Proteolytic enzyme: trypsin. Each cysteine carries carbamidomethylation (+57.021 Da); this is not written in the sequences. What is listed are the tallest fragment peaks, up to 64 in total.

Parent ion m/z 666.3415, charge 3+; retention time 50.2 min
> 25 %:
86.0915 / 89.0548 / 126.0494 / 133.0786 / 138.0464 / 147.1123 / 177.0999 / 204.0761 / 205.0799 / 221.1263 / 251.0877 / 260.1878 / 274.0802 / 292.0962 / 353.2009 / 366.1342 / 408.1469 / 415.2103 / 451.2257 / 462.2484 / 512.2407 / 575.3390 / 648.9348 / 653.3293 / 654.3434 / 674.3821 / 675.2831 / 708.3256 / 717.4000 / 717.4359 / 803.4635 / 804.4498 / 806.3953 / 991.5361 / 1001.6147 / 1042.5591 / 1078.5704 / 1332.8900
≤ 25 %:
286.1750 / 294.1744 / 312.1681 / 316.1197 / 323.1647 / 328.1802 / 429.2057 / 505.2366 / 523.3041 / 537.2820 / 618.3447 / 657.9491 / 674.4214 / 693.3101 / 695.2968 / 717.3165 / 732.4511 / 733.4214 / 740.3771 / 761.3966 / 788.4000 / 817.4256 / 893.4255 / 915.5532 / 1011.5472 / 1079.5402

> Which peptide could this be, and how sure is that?
YDELTALLSSTEVISDIK
ID confidence: confident

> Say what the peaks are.
y1 = 147.1123; int. LTA = 286.1750; b3 = 408.1469; y4 = 462.2484; y5 = 575.3390; y6 = 674.4214; b6 = 693.3101; y7 = 803.4635; b7 = 806.3953; y9 = 991.5361; y10 = 1078.5704

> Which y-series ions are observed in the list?
y1, y4, y5, y6, y7, y9 and y10.

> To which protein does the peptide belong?
PCRF domain-containing protein (EC518_09980, A0A438X0W6, Helicobacter pylori), residues 15 to 32; number of other genes with the same peptide: 1.

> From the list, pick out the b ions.
b3, b6 and b7.

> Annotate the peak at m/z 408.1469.
The peak at m/z 408.1469 is b3: the first 3 residues (YDE), charge 1+.